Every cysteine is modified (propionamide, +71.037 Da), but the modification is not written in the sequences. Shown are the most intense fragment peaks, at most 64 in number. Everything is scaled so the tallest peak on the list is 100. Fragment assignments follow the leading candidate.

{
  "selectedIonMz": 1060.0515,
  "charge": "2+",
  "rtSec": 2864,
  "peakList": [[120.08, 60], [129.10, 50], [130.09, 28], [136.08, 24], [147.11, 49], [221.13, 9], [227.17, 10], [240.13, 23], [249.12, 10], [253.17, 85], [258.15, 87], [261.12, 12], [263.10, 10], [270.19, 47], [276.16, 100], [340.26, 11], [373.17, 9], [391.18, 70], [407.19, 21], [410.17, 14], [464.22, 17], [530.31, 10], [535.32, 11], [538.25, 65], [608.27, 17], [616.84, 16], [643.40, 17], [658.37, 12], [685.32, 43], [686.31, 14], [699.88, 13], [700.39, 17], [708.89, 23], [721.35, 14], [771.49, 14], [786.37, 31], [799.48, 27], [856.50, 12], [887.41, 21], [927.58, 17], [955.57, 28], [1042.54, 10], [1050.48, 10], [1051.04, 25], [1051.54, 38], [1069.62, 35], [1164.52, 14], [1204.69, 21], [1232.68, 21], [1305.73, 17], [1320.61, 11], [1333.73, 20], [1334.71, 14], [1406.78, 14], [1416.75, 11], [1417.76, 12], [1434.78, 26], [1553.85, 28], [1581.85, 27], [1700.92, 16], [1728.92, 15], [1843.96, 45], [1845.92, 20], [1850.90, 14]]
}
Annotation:
* 147.11 = y1
* 276.16 = y2
* 391.18 = y3
* 538.25 = y4
* 685.32 = y5
* 786.37 = y6
* 887.41 = y7
* 1050.48 = y8
* 1164.52 = y9
* 1320.61 = y11
* 270.19 = b2
* 530.31 = b4
* 643.40 = b5
* 799.48 = b7
* 856.50 = b8
* 955.57 = b9
* 1069.62 = b10
* 535.32 = b10++
* 1232.68 = b11
* 616.84 = b11++
* 1333.73 = b12
* 1434.78 = b13
* 1581.85 = b14
* 1728.92 = b15
* 1843.96 = b16
* 129.10 = y1-H2O
* 130.09 = y1-NH3
* 258.15 = y2-H2O
* 373.17 = y3-H2O
* 253.17 = b2-NH3
* 658.37 = b12-H2O++
* 1416.75 = b13-H2O
* 1417.76 = b13-NH3
* 708.89 = b13-H2O++
* 771.49 = a7
* 927.58 = a9
* 1204.69 = a11
* 1305.73 = a12
* 1406.78 = a13
* 1553.85 = a14
* 1700.92 = a15
* 1051.04 = parent-H2O++
* 1051.54 = parent-NH3++
* 221.13 = int(TF-CO)
* 249.12 = int(TF)
* 261.12 = int(PY)
* 263.10 = int(FD)
* 410.17 = int(FFD)
* 120.08 = imm(F)
* 136.08 = imm(Y)
Proposed sequence: LRPYLGVGVNYTTFFDEK [almost certain]
Monoisotopic mass: 2118.0786 Da
Error: +4.6 ppm
Share of listed intensity explained: 87%
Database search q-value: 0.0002
Precursor neutral mass: 2118.088 Da
Order not shown by the fragments: L1-R2, P3-Y4, G6-V7

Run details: Protease for the digest: trypsin. Tandem mass spectra were obtained on Q Exactive.